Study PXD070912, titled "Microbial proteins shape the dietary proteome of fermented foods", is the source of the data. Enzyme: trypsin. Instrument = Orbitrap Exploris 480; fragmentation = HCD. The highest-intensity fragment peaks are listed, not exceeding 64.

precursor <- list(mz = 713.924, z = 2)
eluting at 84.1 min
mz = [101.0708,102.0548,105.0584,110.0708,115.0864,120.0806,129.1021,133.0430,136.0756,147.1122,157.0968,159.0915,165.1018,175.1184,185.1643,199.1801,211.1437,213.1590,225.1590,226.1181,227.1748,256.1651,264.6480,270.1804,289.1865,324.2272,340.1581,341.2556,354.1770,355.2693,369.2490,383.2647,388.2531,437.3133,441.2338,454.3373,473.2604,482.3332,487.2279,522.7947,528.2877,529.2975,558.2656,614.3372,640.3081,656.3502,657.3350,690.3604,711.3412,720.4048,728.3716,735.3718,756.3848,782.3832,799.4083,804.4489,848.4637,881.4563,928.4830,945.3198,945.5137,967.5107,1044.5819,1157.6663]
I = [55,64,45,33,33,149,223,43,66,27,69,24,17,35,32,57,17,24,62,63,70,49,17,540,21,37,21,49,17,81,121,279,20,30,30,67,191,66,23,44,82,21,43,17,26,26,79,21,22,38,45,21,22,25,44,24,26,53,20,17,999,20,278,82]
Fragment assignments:
| m/z | ion |
|---|---|
| 147.1122 | y1+ +K |
| 289.1865 | y3+ +AA |
| 388.2531 | y4+ +V |
| 720.4048 | y7+ +NFA |
| 848.4637 | y8+ +Q |
| 945.5137 | y9+ +P |
| 473.2604 | y9++ |
| 1044.5819 | y10+ +V |
| 522.7947 | y10++ |
| 1157.6663 | y11+ +I |
| 157.0968 | b2+ +GV |
| 270.1804 | b3+ +L |
| 383.2647 | b4+ +I |
| 482.3332 | b5+ +V |
| 928.4830 | y9-NH3+ |
| 129.1021 | a2+ |
| 355.2693 | a4+ |
| 454.3373 | a5+ |
| 185.1643 | internal-VL-CO |
| 199.1801 | internal-LI-CO |
| 213.1590 | internal-VL |
| 226.1181 | internal-PQ |
| 227.1748 | internal-LI |
| 340.1581 | internal-PQN |
| 487.2279 | internal-PQNF |
| 558.2656 | internal-PQNFA |
| 657.3350 | internal-PQNFAV |
| 101.0708 | imm Q |
| 120.0806 | imm F |
Sequence: GVLIVPQNFAVAAK 99%
PTMs: none
Calculated monoisotopic mass: 1425.8344 Da
Explained intensity: 74%
Bond coverage: 9 of 13
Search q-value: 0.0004
Measured neutral mass: 1425.833 Da
Specificity: one end was not made by the enzyme